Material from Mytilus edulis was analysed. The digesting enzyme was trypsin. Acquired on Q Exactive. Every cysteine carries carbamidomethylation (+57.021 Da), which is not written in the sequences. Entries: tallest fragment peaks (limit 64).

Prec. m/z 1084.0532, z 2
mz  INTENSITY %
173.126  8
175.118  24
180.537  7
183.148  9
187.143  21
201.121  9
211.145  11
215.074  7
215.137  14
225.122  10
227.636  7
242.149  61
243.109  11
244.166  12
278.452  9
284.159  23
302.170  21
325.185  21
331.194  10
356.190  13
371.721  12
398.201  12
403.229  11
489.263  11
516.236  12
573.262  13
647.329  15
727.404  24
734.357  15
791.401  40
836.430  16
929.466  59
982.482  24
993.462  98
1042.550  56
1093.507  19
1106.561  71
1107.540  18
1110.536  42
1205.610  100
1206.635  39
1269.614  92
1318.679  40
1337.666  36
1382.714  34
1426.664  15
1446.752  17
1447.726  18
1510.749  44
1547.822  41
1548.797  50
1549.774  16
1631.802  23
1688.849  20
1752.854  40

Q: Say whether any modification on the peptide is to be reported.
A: Yes, it carries oxidation on M16.

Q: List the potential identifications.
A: TLSLGGQQLYISDLQM(+15.99)IDR (99%)

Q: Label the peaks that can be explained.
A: {"y(1)": 175.118, "a(2)": 187.143, "b(2)": 215.137, "internal GGQ": 243.109, "b(3)-H2O": 284.159, "b(3)": 302.170, "internal LGGQ": 356.190, "y(3)": 403.229, "y(6)-CH4SO": 727.404, "y(6)": 791.401, "y(8)-CH4SO": 929.466, "y(8)": 993.462, "y(9)-CH4SO": 1042.550, "y(9)": 1106.561, "y(10)-CH4SO": 1205.610, "y(10)": 1269.614, "y(12)-CH4SO": 1446.752, "y(12)": 1510.749, "y(15)-CH4SO": 1688.849, "y(15)": 1752.854}

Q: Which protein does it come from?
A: NRCAM (MEDL_4160, A0A8S3Q1P9), residues 286 to 304.

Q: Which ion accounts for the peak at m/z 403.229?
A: Ion y(3) is the peak at m/z 403.229: the last 3 residues (IDR), charge 1+.

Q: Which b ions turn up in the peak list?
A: b2 and b3.